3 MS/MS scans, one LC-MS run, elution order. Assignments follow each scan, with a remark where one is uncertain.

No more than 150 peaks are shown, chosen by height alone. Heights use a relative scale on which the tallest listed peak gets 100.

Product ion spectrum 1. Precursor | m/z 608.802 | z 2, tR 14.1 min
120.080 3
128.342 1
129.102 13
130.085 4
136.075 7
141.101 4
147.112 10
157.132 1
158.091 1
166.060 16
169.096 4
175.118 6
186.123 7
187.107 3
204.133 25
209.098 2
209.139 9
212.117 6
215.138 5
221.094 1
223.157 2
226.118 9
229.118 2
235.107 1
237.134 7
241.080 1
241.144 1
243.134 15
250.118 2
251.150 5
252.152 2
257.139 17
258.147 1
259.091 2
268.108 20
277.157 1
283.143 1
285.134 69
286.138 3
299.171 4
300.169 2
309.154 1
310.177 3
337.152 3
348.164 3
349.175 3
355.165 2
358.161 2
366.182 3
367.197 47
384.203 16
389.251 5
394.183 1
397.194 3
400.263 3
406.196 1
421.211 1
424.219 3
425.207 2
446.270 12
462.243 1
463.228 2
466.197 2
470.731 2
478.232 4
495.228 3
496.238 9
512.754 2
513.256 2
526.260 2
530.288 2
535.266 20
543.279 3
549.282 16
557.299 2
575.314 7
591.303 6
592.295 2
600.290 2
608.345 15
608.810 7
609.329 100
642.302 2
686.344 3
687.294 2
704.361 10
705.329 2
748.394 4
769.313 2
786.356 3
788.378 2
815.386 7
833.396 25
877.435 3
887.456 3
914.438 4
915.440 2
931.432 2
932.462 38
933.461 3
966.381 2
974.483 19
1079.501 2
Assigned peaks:
147.11: y1+ +K
204.13: y2+ +G
389.25: y3+ +K[Carbamidomethyl]
446.27: y4+ +G
575.31: y5+ +E
704.36: y6+ +E
833.40: y7+ +E
932.46: y8+ +V
535.27: y9++ +H
285.13: b2+ +FH
384.20: b3+ +V
129.10: y1-H2O+
130.09: y1-NH3+
186.12: y2-H2O+
187.11: y2-NH3+
557.30: y5-H2O+
686.34: y6-H2O+
815.39: y7-H2O+
526.26: y9-H2O++
495.23: b4-H2O+
257.14: a2+
600.29: precursor-NH3++
209.14: HV-CO internal
229.12: VE internal
237.13: HV internal
241.08: EE-H2O internal
259.09: EE internal
358.16: VEE internal
120.08: imm(F)
286.14: b2+ isotope
933.46: y8+ isotope
Proposed peptide: FHVEEEGK[Carbamidomethyl]GK
ID confidence: moderate, 75%
Lower-ranked matches: none close
Neutral mass: 1215.589 Da

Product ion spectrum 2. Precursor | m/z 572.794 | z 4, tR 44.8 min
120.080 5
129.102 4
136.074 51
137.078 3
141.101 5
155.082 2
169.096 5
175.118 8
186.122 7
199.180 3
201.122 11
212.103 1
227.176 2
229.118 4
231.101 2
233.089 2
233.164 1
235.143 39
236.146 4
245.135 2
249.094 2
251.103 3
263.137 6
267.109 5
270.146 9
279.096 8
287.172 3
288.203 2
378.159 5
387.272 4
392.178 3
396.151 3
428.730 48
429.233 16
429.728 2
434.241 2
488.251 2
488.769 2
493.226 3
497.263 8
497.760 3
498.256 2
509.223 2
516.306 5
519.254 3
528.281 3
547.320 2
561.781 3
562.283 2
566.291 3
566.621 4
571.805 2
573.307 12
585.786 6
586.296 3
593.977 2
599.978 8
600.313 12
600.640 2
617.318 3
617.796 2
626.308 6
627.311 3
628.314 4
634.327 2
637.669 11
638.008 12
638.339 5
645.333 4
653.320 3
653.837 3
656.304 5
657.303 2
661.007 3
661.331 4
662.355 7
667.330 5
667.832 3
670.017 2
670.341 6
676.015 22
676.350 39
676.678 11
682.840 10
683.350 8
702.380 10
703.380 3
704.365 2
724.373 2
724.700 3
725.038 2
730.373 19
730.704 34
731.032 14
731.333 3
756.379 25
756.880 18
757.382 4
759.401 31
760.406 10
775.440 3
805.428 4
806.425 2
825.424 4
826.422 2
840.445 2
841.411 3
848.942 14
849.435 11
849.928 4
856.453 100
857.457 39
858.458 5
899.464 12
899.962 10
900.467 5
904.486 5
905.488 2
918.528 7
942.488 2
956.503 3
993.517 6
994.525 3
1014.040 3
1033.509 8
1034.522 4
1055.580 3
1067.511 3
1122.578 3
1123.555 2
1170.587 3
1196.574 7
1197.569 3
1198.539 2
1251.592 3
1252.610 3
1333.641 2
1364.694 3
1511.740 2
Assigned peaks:
175.12: y1+ +R
288.20: y2+ +L
387.27: y3+ +V
516.31: y4+ +E
702.38: y6+ +GE
759.40: y7+ +G
856.45: y8+ +P
428.73: y8++
993.52: y9+ +H
497.26: y9++
561.78: y10++ +E
1251.59: y11+ +E
626.31: y11++
1364.69: y12+ +L
682.84: y12++
1511.74: y13+ +F
756.38: y13++
848.94: y14++ +K[Carbamidomethyl]
566.29: y14+++
899.46: y15++ +T
599.98: y15+++
637.67: y16+++ +L
676.02: y17+++ +D
730.37: y18+++ +Y
263.14: b2+ +VY
378.16: b3+ +D
488.25: y9-H2O++
617.80: y11-NH3++
235.14: a2+
155.08: PG internal
201.12: DL-CO internal
212.10: PGG internal
229.12: DL internal
251.10: YD-CO internal
267.11: EH internal
279.10: YD internal
287.17: TK[Carbamidomethyl] internal
396.15: EEH internal
434.24: TK[Carbamidomethyl]F internal
493.23: YDLT internal
547.32: LTK[Carbamidomethyl]F internal
120.08: imm(F)
136.07: imm(Y)
137.08: imm(Y) isotope
236.15: a2+ isotope
429.23: y8++ isotope
497.76: y9++ isotope
562.28: y10++ isotope
566.62: y14+++ isotope
600.31: y15+++ isotope
638.01: y16+++ isotope
638.34: y16+++ 2nd isotope
676.35: y17+++ isotope
676.68: y17+++ 2nd isotope
703.38: y6+ isotope
730.70: y18+++ isotope
756.88: y13++ isotope
757.38: y13++ 2nd isotope
760.41: y7+ isotope
857.46: y8+ isotope
858.46: y8+ 2nd isotope
899.96: y15++ isotope
900.47: y15++ 2nd isotope
994.53: y9+ isotope
Proposed peptide: VYDLTK[Carbamidomethyl]FLEEHPGGEEVLR
ID confidence: moderate, 75%
Lower-ranked matches: none close
Neutral mass: 2287.147 Da

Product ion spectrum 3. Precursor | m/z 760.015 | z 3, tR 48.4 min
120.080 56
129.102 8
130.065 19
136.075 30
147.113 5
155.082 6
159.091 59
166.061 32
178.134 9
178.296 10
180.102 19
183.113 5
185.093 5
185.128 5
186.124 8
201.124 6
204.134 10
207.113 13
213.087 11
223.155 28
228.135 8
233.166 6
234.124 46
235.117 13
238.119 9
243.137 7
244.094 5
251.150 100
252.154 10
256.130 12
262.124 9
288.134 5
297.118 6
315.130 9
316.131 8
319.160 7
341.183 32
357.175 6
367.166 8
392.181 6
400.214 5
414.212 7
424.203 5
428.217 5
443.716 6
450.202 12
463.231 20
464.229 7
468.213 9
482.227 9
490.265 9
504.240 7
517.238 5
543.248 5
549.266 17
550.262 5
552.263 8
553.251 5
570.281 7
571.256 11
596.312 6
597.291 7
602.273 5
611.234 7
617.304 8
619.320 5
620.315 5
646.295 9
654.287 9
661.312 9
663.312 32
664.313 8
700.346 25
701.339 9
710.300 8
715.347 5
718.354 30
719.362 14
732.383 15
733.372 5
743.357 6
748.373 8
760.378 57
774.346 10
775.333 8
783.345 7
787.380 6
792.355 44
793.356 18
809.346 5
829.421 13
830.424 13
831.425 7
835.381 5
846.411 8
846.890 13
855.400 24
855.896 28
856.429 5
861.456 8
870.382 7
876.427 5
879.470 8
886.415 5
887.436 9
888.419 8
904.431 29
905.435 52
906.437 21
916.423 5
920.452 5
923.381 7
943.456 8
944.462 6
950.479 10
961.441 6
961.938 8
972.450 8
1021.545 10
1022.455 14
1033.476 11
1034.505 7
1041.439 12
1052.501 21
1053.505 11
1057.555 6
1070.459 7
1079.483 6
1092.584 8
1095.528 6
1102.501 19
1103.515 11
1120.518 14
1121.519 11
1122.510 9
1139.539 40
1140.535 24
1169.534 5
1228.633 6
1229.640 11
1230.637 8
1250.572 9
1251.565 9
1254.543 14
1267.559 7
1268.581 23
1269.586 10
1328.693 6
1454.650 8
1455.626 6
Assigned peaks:
204.13: y2+ +KG
654.29: y6+
251.15: b2+ +LH
463.23: b4+ +PD
617.30: b6+ +PG
718.35: b7+ +T
904.43: b8+ +W
1033.48: b9+ +E
517.24: b9++
1120.52: b10+ +S
1267.56: b11+ +F
186.12: y2-H2O+
700.35: b7-H2O+
886.42: b8-H2O+
443.72: b8-H2O++
1102.50: b10-H2O+
223.16: a2+
238.12: PGT-H2O internal
256.13: PGT internal
357.18: LEN internal
571.26: PGTWE internal
120.08: imm(F)
159.09: imm(W)
252.15: b2+ isotope
719.36: b7+ isotope
905.44: b8+ isotope
906.44: b8+ 2nd isotope
1121.52: b10+ isotope
Proposed peptide: LHPDPGTWESFLENFMDGKG as its M+1 isotope
ID confidence: very strong, 98%
Lower-ranked matches: none close
Calculated monoisotopic mass: 2276.0208 Da | From protein: Sulfotransferase (Sult1a1, D3Z2P8) | Location: 169-188 | Neutral mass: 2277.023 Da (M+1 peak)

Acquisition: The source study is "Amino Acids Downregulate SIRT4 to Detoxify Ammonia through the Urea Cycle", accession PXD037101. Source species: Mus musculus. The sample: material: liver; extract: carbamyl-lysine peptide immunoenrichment. The sample was digested using trypsin. The peptide ions were fragmented by HCD; the mass spectrometer was Orbitrap Fusion Lumos.